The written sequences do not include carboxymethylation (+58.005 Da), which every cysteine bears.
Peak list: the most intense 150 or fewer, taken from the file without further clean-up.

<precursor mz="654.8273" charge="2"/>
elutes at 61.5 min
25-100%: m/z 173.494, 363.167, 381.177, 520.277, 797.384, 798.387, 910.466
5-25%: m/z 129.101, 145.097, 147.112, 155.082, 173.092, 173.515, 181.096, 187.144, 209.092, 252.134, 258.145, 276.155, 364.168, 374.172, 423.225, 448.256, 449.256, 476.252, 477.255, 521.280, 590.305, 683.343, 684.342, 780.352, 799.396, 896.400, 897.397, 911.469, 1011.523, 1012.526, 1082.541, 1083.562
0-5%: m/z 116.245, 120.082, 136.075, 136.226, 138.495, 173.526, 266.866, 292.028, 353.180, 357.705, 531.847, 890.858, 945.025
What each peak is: 147.112 (y1 +K) | 276.155 (y2 +E) | 423.225 (y3 +F) | 520.277 (y4 +P) | 683.343 (y5 +Y) | 797.384 (y6 +N) | 910.466 (y7 +I) | 1011.523 (y8 +T) | 1082.541 (y9 +A) | 590.305 (y10^2 +P) | 129.101 (y1-H2O) | 258.145 (y2-H2O) | 780.352 (y6-NH3) | 209.092 (b2-H2O) | 381.177 (b4-H2O) | 145.097 (internal AT-CO) | 155.082 (internal AT-H2O) | 173.092 (internal AT) | 374.172 (internal PFE) | 120.082 (Imm-F) | 136.075 (Imm-Y) | 521.280 (y4 iso1) | 684.342 (y5 iso1) | 798.387 (y6 iso1) | 799.396 (y6 iso2) | 911.469 (y7 iso1) | 1012.526 (y8 iso1)
Plausible peptides:
- EPATINYPFEK: very high
Modifications: none
Molecular formula: C61H89N13O19
Share of listed intensity explained: 60%
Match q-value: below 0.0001
Neutral mass: 1307.640 Da
Order not shown by the fragments: none

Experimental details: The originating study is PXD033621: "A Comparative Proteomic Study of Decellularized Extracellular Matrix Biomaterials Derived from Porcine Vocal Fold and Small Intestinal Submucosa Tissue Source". Organism: Sus scrofa. Recorded for this sample: material: vocal fold; treatment: native (not decellularized). The peptides result from digestion with trypsin. Instrument | Orbitrap Fusion.